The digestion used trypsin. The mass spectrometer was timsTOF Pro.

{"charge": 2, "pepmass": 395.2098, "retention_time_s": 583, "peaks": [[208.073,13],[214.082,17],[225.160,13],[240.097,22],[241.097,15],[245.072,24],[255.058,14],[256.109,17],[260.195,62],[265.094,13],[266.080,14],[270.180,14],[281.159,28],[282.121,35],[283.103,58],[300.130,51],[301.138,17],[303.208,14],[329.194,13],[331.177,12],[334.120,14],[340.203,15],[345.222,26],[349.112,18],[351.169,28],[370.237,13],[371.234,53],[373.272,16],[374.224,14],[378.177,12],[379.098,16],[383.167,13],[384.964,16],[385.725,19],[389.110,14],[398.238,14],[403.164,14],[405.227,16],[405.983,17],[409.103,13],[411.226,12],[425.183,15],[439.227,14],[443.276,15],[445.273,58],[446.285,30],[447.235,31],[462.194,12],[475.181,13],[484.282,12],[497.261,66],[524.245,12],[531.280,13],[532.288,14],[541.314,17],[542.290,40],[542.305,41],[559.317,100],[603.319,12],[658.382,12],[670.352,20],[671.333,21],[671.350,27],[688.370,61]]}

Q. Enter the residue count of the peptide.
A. Residue count: 7.

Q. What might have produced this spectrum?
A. TENGQLK (0.95)

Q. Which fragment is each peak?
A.
260.195 → y(2)
300.130 → internal-NGQ
371.234 → y(3)-NH3
445.273 → y(4)
542.290 → y(5)-NH3
559.317 → y(5)
670.352 → y(6)-H2O
671.333 → y(6)-NH3
688.370 → y(6)

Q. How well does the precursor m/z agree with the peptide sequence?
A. Against the calculated m/z of 395.2087, the error is +2.8 ppm.

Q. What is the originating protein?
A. M14 peptidase-family protein (CCNA_01036, A0A0H3C6B8), residues 820 to 826.